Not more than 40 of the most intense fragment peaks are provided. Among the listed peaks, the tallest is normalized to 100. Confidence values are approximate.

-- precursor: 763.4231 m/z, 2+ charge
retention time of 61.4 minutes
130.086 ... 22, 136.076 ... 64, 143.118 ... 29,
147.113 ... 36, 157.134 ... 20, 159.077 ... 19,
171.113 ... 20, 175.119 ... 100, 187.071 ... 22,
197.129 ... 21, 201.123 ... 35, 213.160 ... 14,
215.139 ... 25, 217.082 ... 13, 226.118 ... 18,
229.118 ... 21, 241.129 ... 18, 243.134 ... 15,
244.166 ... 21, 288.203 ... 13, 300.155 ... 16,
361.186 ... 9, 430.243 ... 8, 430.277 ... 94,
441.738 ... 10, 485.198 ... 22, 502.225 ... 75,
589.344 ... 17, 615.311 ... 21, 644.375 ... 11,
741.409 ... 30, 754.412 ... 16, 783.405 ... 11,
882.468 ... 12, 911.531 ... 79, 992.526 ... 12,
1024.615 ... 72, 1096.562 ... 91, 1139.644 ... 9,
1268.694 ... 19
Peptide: TRQ[Deamidated]DLPAVVDLAAR
Probability correct: 99%
Could also be: none
Modifications: deamidation on Q3 | Elemental formula: C65H112N20O22 | Explained intensity: 66% | Backbone bonds with an ion: 8 of 13 | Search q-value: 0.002
Peak labels: 175.119 (y(1)), 430.277 (y(4)), 644.375 (y(6)), 911.531 (y(9)), 1024.615 (y(10)), 1139.644 (y(11)), 1268.694 (y(12)), 502.225 (b(4)), 615.311 (b(5)), 783.405 (b(7)), 882.468 (b(8)), 441.738 (b(8)^2), 1096.562 (b(10)), 241.129 (b(2)-NH3), 485.198 (b(4)-NH3), 754.412 (precursor-H2O^2), 143.118 (internal AV-CO), 171.113 (internal AV), 201.123 (internal DL-CO), 229.118 (internal DL), 300.155 (internal DLA)

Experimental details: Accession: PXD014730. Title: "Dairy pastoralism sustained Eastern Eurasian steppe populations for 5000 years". Sample details: organism: Homo sapiens (ancient); material: dental calculus; extract: demineralized, SP3 protein extraction. Digestion of the proteins employed trypsin. The spectra were recorded on Q Exactive.